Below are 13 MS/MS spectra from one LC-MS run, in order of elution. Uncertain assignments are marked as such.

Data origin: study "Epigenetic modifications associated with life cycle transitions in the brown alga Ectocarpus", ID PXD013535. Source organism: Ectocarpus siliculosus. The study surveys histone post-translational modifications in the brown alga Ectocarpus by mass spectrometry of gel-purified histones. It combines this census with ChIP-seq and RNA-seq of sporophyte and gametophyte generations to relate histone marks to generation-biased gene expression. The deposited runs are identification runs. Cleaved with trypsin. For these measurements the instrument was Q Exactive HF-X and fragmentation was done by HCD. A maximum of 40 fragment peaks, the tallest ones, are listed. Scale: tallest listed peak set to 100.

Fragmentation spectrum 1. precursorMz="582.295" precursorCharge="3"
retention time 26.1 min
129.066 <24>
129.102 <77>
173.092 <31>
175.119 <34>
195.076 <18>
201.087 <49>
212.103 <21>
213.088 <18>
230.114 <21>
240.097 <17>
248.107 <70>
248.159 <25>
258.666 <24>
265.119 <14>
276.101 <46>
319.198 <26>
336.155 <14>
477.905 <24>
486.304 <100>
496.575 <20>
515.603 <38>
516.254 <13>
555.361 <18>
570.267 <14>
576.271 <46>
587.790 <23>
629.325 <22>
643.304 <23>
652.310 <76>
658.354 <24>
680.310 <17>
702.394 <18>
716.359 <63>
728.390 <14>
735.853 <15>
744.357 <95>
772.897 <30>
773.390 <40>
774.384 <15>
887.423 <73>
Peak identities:
mz,ion
175.12,y1+
702.39,y6+
587.79,y10++
652.31,y11++
716.36,y12++
477.91,y12+++
772.90,y13++
515.60,y13+++
201.09,b2+
643.30,y11-H2O++
173.09,a2+
Call: AELKEE(me)EEAAEAKQR (confidence 20%); or AELKEEEE(me)AAEAKQR (confidence 5%); or AELKEEE(me)EAAEAKQR (confidence 5%)
Positional isomers that this scan does not fully resolve.

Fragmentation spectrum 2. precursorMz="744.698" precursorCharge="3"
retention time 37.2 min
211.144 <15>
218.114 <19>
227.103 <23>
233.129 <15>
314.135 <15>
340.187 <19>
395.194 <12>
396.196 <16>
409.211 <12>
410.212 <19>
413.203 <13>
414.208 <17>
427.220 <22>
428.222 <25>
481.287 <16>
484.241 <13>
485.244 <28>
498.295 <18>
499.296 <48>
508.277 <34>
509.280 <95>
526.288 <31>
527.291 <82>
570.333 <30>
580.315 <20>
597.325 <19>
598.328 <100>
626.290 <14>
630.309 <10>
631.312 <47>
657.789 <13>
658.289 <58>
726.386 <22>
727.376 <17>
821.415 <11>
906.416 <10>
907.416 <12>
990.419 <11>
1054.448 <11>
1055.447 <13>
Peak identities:
mz,ion
821.42,y15++
Call: EGYLQTQIGNPDGEDKPN(deam)KK (confidence 15%); or EGYLQTQ(deam)IGNPDGEDKPNKK (confidence 10%); or EGYLQTQIGN(deam)PDGEDKPNKK (confidence 5%)
Positional isomers that this scan does not fully resolve.

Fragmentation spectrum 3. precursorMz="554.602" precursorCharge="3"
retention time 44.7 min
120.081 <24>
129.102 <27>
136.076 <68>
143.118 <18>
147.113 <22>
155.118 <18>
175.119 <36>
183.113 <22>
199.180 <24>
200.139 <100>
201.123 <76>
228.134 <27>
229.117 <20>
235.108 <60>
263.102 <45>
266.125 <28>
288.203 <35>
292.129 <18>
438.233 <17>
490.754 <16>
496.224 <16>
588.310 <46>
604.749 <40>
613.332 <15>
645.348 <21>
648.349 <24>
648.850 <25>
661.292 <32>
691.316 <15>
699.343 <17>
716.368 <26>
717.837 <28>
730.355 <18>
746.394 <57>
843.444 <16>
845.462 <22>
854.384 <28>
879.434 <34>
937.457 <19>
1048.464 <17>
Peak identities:
mz,ion
175.12,y1+
691.32,y6+
854.38,y7+
496.22,y8++
1048.46,y9+
604.75,y10++
661.29,y11++
717.84,y12++
228.13,b2+
200.14,a2+
136.08,imm Y
Call: NIILC(cam)GHYEC(pam)GGVR (confidence 70%)

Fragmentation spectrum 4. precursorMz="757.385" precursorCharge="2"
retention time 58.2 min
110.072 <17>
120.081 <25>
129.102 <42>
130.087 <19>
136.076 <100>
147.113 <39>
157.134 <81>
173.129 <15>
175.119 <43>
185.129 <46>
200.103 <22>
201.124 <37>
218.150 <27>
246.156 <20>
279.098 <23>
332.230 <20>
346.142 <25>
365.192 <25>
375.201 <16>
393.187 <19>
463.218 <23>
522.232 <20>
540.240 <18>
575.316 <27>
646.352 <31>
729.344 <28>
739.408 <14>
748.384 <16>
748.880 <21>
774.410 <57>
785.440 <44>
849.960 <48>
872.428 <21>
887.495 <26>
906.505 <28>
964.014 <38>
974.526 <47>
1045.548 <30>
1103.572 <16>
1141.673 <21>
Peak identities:
mz,ion
175.12,y1+
246.16,y2+
375.20,y3+
575.32,y5+
646.35,y6+
774.41,y7+
887.50,y8+
974.53,y9+
1103.57,y10+
540.24,b5+
393.19,b4-H2O+
522.23,b5-H2O+
748.38,parent-H2O++
110.07,imm H
748.88,parent-H2O++ isotope
Call: GH(ox)SLESIQASIEAR (confidence 70%)

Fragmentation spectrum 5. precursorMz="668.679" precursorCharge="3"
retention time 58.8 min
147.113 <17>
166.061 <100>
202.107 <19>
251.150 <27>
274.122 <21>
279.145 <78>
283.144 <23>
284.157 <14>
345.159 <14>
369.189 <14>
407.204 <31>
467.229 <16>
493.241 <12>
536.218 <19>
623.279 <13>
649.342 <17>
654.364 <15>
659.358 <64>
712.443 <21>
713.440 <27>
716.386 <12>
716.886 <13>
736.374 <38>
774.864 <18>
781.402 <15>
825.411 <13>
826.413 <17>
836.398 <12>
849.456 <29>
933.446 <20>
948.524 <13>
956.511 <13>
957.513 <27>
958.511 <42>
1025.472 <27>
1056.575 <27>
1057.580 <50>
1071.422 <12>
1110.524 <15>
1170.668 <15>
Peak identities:
mz,ion
407.20,y4+
649.34,y7+
736.37,y8+
849.46,y9+
948.52,y10+
716.39,y15++
274.12,b2+
345.16,b3+
716.89,y15++ isotope
Call: LC(cam)AVEPVESAVLSGGKPGPH (confidence 90%)

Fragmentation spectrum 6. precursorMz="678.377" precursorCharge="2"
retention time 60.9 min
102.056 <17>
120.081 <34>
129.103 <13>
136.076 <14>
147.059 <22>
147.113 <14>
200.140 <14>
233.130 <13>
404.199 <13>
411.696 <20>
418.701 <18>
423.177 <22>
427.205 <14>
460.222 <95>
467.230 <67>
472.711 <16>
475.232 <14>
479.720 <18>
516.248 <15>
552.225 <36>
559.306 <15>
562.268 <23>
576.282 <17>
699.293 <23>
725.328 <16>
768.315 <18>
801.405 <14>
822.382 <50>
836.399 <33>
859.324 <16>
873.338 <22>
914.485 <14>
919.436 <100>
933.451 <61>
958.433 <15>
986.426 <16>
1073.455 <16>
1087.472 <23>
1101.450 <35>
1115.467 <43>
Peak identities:
mz,ion
559.31,y4+
801.41,y6+
914.49,y7+
200.14,a2+
Call: NLTLLNQPC(pam)IR (confidence 35%)

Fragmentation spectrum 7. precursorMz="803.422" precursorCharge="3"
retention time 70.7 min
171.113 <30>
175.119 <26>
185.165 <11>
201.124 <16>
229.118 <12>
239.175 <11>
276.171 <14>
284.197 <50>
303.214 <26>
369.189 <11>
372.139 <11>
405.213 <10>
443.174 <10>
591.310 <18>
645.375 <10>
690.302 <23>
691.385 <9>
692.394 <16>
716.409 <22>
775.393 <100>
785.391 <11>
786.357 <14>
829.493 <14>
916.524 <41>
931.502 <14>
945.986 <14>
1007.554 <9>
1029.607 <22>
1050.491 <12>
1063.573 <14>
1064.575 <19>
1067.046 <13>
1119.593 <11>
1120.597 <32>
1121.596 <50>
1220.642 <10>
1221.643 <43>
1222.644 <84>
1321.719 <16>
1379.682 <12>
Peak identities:
mz,ion
175.12,y1+
303.21,y2+
645.38,y5+
716.41,y6+
829.49,y7+
916.52,y8+
1029.61,y9+
945.99,y17++
1067.05,y19++
276.17,b2+
405.21,b3+
Call: FKELSEEGTAC(pam)LLSLANIDKR (confidence 65%)

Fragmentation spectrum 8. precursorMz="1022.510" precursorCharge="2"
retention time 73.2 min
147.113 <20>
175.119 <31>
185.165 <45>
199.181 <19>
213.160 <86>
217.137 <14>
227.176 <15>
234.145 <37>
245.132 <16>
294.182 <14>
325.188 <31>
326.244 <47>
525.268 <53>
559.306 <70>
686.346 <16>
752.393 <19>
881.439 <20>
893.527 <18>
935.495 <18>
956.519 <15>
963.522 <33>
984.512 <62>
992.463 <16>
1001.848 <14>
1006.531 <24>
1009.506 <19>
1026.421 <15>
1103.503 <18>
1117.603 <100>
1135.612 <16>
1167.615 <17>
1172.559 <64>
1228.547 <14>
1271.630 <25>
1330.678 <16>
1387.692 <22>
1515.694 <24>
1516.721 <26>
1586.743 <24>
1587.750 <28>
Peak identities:
mz,ion
147.11,y1+
234.15,y2+
525.27,y4+
752.39,y6+
881.44,y7+
1009.51,y8+
1172.56,y9+
1271.63,y10+
1515.69,y12+
1586.74,y13+
213.16,b2+
326.24,b3+
992.46,y8-NH3+
185.17,a2+
217.14,int(LM-CO)
245.13,int(LM)
1587.75,y13+ isotope
Call: LVLMADEVYQENIYQSK with an M+1 precursor (confidence 99%)

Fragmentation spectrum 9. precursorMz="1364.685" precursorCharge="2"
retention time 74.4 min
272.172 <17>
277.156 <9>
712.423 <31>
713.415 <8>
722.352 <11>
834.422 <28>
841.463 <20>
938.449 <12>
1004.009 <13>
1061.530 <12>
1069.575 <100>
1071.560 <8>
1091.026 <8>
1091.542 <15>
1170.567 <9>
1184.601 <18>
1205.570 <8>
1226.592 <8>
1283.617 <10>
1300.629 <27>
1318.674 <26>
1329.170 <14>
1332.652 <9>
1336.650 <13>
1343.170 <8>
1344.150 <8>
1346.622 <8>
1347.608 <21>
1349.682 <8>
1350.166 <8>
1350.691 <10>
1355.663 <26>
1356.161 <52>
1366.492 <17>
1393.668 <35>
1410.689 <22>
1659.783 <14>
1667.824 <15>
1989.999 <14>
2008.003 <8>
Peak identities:
mz,ion
272.17,y2+
712.42,y6+
841.46,y7+
1069.58,y9+
1184.60,y10+
1410.69,y12+
1667.82,y15+
834.42,y15++
1004.01,y18++
1091.03,y19++
1226.59,y22++
277.16,b2+
722.35,b6+
1061.53,b9+
1205.57,b11+
1318.67,b12+
1659.78,b15+
1393.67,y12-NH3+
1990.00,y18-NH3+
1355.66,parent-H2O++
1356.16,parent-NH3++
Call: LYLSAC(pam)PLESGIPEDVEEGRLNPR (confidence 40%)

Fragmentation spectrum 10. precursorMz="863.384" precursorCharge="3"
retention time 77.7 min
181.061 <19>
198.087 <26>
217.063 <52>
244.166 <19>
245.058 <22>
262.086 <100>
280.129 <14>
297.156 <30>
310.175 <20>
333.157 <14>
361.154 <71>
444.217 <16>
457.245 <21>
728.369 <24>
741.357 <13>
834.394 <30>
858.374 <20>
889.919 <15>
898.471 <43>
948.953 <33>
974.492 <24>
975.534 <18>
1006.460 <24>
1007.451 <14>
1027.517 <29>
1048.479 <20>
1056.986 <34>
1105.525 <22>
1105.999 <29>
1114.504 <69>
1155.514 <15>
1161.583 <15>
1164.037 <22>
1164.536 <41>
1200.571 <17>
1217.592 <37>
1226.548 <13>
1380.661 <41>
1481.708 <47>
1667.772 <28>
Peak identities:
mz,ion
310.18,y2+
457.25,y3+
728.37,y5+
898.47,y7+
1027.52,y8+
1217.59,y9+
1380.66,y10+
1481.71,y11+
741.36,y11++
1667.77,y12+
834.39,y12++
948.95,y14++
1006.46,y15++
1056.99,y16++
1114.50,y17++
1164.04,y18++
262.09,b2+
361.15,b3+
1200.57,y9-NH3+
889.92,y13-NH3++
1048.48,y16-NH3++
1106.00,y17-NH3++
1155.51,y18-NH3++
198.09,b2-CH4SO+
245.06,b2-NH3+
297.16,b3-CH4SO+
333.16,a3+
1164.54,y18++ isotope
Call: M(ox)NVDTDTQWTYW(kyn)EGIRDFYK (confidence 90%)

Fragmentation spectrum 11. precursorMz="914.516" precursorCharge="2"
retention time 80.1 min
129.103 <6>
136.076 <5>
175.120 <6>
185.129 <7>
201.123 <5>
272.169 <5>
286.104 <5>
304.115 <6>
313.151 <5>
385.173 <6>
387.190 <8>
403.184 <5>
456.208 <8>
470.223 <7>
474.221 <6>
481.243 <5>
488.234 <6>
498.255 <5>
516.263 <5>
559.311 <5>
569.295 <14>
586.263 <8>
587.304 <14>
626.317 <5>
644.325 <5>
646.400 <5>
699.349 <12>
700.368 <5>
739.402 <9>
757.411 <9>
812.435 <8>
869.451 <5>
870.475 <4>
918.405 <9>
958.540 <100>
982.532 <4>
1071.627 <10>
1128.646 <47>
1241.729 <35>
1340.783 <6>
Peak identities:
mz,ion
646.40,y5+
958.54,y8+
1071.63,y9+
1128.65,y10+
1241.73,y11+
185.13,b2+
387.19,b4+
488.23,b5+
587.30,b6+
757.41,b8+
129.10,y1-H2O+
470.22,b5-H2O+
569.30,b6-H2O+
739.40,b8-H2O+
559.31,a6+
201.12,int(TV)
286.10,int(SDT-H2O)
304.12,int(SDT)
313.15,int(PSQ)
403.18,int(SDTV)
586.26,int(PSQC(pam)V)
699.35,int(PSQC(pam)VL)
Call: LASDTVLGIPSQC(pam)VLLK (confidence 70%)

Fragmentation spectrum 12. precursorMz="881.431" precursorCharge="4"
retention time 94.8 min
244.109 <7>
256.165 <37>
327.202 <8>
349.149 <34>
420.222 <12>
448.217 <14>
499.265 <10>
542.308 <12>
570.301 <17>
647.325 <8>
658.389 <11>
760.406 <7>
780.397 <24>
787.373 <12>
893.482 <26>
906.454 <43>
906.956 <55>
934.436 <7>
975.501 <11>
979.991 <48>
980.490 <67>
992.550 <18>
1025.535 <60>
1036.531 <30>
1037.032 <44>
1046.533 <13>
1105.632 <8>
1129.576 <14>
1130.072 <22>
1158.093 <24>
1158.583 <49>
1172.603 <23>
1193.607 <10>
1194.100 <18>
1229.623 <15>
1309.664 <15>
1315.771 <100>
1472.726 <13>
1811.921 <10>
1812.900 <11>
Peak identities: -
Call: unidentified

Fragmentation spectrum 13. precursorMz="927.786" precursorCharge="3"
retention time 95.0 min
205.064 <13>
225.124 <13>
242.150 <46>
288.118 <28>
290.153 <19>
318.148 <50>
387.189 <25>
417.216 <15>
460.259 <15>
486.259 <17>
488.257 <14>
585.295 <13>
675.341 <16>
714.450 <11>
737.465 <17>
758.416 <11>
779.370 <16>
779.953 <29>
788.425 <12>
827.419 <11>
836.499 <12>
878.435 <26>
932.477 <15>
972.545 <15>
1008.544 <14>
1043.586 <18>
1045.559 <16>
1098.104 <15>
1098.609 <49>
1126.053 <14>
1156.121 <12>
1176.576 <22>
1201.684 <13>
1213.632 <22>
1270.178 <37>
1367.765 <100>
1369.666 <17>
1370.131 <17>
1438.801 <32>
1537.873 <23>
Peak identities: -
Call: QVQETFVIEEGEKTLEDMIEEQR with an M+1 precursor (confidence 30%); or IAM(ox)PRSGGGGGGGGGGGGGGGGGGVLVPSAGRER (confidence 20%)
The fragments do not clearly separate these candidates.